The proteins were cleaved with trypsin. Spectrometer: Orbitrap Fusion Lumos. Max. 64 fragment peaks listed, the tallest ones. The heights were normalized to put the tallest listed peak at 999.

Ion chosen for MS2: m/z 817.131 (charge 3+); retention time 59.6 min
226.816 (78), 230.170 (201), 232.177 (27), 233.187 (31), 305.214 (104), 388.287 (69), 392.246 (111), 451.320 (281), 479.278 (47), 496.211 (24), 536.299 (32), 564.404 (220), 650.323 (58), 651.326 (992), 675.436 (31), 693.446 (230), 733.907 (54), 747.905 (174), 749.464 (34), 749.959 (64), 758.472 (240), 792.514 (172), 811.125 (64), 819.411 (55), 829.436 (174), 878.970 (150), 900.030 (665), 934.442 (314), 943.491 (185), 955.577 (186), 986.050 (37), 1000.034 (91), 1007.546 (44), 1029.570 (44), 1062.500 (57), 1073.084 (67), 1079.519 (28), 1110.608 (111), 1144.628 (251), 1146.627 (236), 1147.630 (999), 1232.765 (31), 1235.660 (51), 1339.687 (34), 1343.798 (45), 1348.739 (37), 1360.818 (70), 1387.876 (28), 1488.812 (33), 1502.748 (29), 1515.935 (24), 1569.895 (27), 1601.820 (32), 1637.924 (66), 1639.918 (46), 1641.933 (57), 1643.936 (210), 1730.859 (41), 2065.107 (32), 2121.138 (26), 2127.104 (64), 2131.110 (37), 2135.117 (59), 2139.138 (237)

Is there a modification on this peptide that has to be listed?
Yes. To be listed: a TMTpro tag on the N-terminus, a TMTpro tag on K9 and a TMTpro tag on K14.

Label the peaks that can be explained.
whole tag 305.21; b1 392.25; y1 451.32; b2 479.28; b3 536.30; y2 564.40; b4 651.33; y3-H2O 675.44; y3 693.45; b9++ 747.91; y7-H2O++ 749.46; y7-NH3++ 749.96; y7++ 758.47; y4 792.51; precursor-H2O+++ 811.13; b6 819.41; b10++ 829.44; b11++ 878.97; y10++ 900.03; b7 934.44; b12++ 943.49; y5 955.58; y12++ 986.05; b13++ 1000.03; PADQK(tmtpro)Y internal 1007.55; y13++ 1029.57; b8 1062.50; y6 1387.88; y7 1515.94

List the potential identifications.
1. (tmtpro)-SSGDPADQK(tmtpro)YVELK(tmtpro)	99%

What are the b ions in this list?
b1, b2, b3, b4, b6, b7, b8, b9, b10, b11, b12 and b13.

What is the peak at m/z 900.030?
The peak at m/z 900.030 is assigned to y10++, which represents the last 10 residues (PADQKYVELK), charge 2+.

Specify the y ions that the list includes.
y1, y2, y3, y4, y5, y6, y7, y10, y12 and y13.